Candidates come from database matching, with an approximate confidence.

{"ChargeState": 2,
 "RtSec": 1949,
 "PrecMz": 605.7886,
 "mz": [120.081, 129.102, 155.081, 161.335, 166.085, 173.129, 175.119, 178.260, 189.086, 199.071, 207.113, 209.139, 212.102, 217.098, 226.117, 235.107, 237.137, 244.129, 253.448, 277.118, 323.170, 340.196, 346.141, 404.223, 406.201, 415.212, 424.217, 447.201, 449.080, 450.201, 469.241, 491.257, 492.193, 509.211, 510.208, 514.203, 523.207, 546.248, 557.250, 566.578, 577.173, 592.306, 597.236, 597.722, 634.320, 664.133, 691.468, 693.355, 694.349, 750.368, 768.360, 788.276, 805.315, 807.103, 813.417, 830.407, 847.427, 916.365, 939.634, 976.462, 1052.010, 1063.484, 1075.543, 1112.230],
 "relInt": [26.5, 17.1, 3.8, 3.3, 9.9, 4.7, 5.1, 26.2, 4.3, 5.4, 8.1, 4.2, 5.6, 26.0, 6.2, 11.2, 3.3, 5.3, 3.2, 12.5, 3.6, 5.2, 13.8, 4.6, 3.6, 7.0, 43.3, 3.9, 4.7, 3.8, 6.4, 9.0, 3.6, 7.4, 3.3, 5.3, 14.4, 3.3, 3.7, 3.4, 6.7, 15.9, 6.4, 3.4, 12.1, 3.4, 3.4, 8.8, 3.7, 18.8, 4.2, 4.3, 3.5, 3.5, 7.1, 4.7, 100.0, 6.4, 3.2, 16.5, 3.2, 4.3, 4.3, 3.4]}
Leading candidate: FSEPGTTSTQR (0.99)
Modifications: none | Chemical formula: C50H79N15O20 | Monoisotopic mass: 1209.5626 Da | Precursor mass error: +0.1 ppm | Explained intensity: 55% | Bond coverage: 8 of 10 | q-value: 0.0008 | From protein: Serine/arginine repetitive matrix protein 2 (SRRM2, Q9UQ35) | Position in protein: 310-320 | Organism: Homo sapiens
What each peak is: 120.081 imm(F); 155.081 internal-PG; 175.119 y1; 189.086 internal-TS; 207.113 a2; 217.098 b2-H2O; 235.107 b2; 346.141 b3-H2O; 404.223 y3; 415.212 y8-H2O 2+; 424.217 y8 2+; 491.257 y4; 592.306 y5; 693.355 y6; 750.368 y7; 830.407 y8-NH3; 847.427 y8; 976.462 y9

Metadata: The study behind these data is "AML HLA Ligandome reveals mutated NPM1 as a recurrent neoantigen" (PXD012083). The biological source of the sample is Homo sapiens. The experiment did not involve protease digestion of the sample. Fragmented by HCD.